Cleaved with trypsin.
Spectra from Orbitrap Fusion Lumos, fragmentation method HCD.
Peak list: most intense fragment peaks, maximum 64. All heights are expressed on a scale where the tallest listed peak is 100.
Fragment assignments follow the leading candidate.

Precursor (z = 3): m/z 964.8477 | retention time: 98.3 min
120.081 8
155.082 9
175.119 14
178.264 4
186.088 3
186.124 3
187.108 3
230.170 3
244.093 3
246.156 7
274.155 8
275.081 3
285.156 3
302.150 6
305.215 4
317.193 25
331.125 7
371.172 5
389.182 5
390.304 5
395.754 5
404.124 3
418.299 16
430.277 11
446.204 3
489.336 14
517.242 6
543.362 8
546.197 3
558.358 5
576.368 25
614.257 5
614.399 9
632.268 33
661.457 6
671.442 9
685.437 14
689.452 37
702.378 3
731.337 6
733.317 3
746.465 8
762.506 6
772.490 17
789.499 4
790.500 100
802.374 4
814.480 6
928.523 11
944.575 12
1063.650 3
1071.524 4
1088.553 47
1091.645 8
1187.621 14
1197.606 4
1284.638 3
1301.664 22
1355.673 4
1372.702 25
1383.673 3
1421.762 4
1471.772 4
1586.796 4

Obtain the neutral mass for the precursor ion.
That works out to 2891.521 Da: (m/z − 1.00728) × 3.

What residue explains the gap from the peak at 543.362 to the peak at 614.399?
The step is 71.037; alanine (A) has residue mass 71.037 and matches it.

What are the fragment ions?
120.081	Imm-F
155.082	internal-PG
175.119	y1
186.088	internal-AN
244.093	internal-NE
246.156	y2
275.081	internal-C[Carbamidomethyl]N
285.156	internal-VAN
302.150	internal-PGF
305.215	cleaved tag
317.193	y3
331.125	internal-SGAD
389.182	internal-PGFS
390.304	a1
404.124	internal-C[Carbamidomethyl]NE
418.299	b1
430.277	y4
446.204	internal-PGFSG
489.336	b2
517.242	internal-PGFSGA
543.362	y5
558.358	b3-H2O
576.368	b3
614.399	y6
661.457	a4
671.442	b4-H2O
685.437	y7
689.452	b4
762.506	a5
772.490	b5-H2O
790.500	b5
814.480	y8
928.523	y9
944.575	b7
1063.650	a8
1071.524	y10-NH3
1088.553	y10
1091.645	b8
1187.621	y11
1284.638	y12-NH3
1301.664	y12
1355.673	y13-NH3
1372.702	y13
1421.762	b12
1471.772	y14
1586.796	y15

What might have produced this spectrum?
[TMTpro]-LASLTPGFSGADVANVC[Carbamidomethyl]NEAALIAAR
Match confidence: 0.99

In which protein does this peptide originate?
Mitochondrial inner membrane m-AAA protease component AFG3L2 (Afg3l2, Q8JZQ2), residues 508 to 533.